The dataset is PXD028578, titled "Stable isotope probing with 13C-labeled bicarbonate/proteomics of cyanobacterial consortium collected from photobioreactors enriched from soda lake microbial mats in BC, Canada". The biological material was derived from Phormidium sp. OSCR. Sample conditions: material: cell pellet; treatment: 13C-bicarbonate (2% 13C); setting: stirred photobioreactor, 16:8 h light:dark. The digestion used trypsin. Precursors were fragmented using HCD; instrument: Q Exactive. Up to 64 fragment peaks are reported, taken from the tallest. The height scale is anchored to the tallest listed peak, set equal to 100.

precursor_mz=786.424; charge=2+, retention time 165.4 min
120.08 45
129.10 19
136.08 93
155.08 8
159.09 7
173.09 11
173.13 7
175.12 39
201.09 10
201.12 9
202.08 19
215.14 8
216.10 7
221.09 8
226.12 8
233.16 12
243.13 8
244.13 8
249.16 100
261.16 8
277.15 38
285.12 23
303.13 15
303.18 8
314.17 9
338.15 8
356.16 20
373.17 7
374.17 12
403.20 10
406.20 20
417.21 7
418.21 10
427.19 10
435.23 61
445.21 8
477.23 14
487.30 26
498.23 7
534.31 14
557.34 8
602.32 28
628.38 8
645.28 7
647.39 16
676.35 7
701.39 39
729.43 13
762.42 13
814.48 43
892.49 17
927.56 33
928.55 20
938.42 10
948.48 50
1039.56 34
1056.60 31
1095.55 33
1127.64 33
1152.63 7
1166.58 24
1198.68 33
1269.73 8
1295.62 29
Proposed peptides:
1. SNTAAAELLVDAIQR, confident, 99%
Monoisotopic mass: 1570.8315 Da
Precursor neutral mass: 1570.833 Da
Specificity: one end was not made by the enzyme
Annotation: y1 at 175.12 | b2 at 202.08 | internal TAA-18 at 226.12 | internal TAA at 244.13 | b3-18 at 285.12 | b3 at 303.13 | y2 at 303.18 | internal AEL at 314.17 | b4-18 at 356.16 | b4 at 374.17 | a5 at 417.21 | b5-18 at 427.19 | b5 at 445.21 | y4 at 487.30 | b6-18 at 498.23 | y5 at 602.32 | b7 at 645.28 | y6 at 701.39 | y7 at 814.48 | y8 at 927.56 | y9 at 1056.60 | y10 at 1127.64 | y11 at 1198.68 | y12 at 1269.73